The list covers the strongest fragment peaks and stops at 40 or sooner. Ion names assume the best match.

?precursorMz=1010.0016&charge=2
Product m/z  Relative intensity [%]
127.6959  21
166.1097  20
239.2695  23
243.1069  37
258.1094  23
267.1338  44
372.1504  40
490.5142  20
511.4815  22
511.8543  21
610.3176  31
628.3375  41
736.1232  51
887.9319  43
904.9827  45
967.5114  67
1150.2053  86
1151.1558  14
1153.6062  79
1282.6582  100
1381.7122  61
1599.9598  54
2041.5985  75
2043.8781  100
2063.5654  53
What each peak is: 267.1338: y2+, 628.3375: b5+, 967.5114: b8+, 1153.6062: b10+, 1282.6582: b11+, 1381.7122: b12+, 610.3176: b5-H2O+, 372.1504: internal NQE
First choice: KEIQEPLESVEVNQETF
Estimated probability: 0.90
Modifications: none
Chemical formula: C88H139N21O33
Monoisotopic mass: 2017.9844 Da
Mass error: +2.1 ppm
Matched intensity: 40%
From protein: Nestin (NES, P48681)
Position in protein: 865-881
Organism: Homo sapiens
Neutral mass: 2017.989 Da
Order not shown by the fragments: K1-E5, P6-E8, S9-V10, N13-E15, T16-F17

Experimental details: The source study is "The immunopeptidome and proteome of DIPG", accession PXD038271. The sample material stems from Homo sapiens. Cell pellets lysed in IGEPAL buffer; serial immunoaffinity capture (BB7.2 then W6/32); acid elution, 5 kDa filter, C18 desalting, iRT spike; nanoLC-MS/MS on Q Exactive Plus, DDA, HCD. The sample: strain: SU-DIPG38; material: cultured cells; health: diffuse intrinsic pontine glioma; medium: tumor stem medium; extract: HLA-A2 peptide pull-down (BB7.2); method: Q Exactive Plus, nanoLC-MS/MS DDA. No protease step here; the peptides were measured undigested.